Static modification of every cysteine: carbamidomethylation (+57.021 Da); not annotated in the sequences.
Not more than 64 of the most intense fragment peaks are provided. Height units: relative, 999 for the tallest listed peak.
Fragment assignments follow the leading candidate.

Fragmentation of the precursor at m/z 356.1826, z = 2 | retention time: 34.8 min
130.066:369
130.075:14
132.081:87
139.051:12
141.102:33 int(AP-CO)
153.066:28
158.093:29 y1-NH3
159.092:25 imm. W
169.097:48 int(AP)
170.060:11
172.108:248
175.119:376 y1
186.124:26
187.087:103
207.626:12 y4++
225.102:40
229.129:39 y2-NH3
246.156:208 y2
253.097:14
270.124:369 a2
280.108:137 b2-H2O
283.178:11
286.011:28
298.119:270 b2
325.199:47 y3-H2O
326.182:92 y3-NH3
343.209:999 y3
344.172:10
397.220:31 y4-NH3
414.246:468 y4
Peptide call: [-17.0265]-QWAPAR
Confidence in the match: near certain
Could also be: -
Mods: cyclisation to pyroglutamate on the N-terminus
Share of listed intensity explained: 76%
Backbone bonds with an ion: 4 of 5
Taxon: Homo sapiens
Neutral mass: 710.351 Da

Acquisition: The sample was prepared from Homo sapiens. Proteolysis was carried out with trypsin. How were the ions fragmented? By HCD.